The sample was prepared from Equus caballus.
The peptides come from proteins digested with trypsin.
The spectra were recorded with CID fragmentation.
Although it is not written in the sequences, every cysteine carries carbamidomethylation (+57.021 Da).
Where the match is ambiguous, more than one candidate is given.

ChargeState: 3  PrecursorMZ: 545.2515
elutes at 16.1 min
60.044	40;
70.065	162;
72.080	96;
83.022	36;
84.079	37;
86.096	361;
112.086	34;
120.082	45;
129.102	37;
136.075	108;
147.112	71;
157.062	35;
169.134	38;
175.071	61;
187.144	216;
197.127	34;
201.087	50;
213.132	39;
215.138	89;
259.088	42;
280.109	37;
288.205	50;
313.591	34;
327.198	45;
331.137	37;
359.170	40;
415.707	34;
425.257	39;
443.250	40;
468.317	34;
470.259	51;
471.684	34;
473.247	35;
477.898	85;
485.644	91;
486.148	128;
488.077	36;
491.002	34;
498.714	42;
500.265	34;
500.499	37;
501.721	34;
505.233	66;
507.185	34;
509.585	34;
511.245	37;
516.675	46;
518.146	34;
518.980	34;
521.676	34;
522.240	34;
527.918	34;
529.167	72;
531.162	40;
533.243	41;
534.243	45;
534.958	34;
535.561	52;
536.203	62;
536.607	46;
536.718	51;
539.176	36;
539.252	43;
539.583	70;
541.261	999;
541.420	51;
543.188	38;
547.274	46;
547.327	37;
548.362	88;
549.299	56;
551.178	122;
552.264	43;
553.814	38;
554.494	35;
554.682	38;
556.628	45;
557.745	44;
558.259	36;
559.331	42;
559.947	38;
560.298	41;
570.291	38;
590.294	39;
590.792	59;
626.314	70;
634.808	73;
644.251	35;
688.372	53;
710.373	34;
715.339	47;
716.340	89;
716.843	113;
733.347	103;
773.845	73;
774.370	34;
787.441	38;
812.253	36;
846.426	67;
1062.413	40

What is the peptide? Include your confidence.
SDYEEHGPFFLHR, 95%

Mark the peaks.
425.257 → y3
213.132 → y3^2
570.291 → y9^2
634.808 → y10^2
716.340 → y11^2
477.898 → y11^3
773.845 → y12^2
1062.413 → b9
60.044 → a1
175.071 → a2
539.252 → prec-H2O^3
539.583 → prec-NH3^3
70.065 → imm(P)
86.096 → imm(L/I)
112.086 → imm(R-NH3)
120.082 → imm(F)
136.075 → imm(Y)
716.843 → y11^2 iso1